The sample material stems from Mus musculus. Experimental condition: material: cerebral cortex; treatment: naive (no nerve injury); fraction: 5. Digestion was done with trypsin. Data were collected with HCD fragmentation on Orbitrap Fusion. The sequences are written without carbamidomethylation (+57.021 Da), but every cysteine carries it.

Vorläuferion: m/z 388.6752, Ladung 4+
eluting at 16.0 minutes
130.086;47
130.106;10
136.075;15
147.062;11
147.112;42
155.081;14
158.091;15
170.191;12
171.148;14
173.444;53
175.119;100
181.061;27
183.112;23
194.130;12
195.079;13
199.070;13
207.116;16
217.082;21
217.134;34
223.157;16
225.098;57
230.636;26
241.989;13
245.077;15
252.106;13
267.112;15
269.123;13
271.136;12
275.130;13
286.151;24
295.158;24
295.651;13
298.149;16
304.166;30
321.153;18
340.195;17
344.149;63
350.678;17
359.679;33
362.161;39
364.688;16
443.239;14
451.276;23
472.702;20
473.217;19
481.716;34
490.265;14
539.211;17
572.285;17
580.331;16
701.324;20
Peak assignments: 175.119 -> y1, 344.149 -> b3-H2O, 225.098 -> b2, 362.161 -> b3, 481.716 -> y7^2, 359.679 -> y5^2, 304.166 -> y2, 230.636 -> y3^2, 286.151 -> y2-H2O, 295.158 -> y4^2, 217.082 -> int(DE-CO), 701.324 -> y5-NH3, 472.702 -> y7-H2O^2, 350.678 -> y5-H2O^2, 572.285 -> y4-NH3, 158.091 -> y1-NH3, 245.077 -> int(DE), 443.239 -> y3-NH3
Putative peptide: SHHLDEDEERER, very high, 99%
Modified residues: none | Elemental formula: C61H94N22O26 | Monoisotopic mass: 1550.6710 Da | Intensity explained: 48% | Bond coverage: 8 of 11 | Protein's organism: Mus musculus | Order not fixed by the main ion series: S1-H2, L4-D5, E6-D7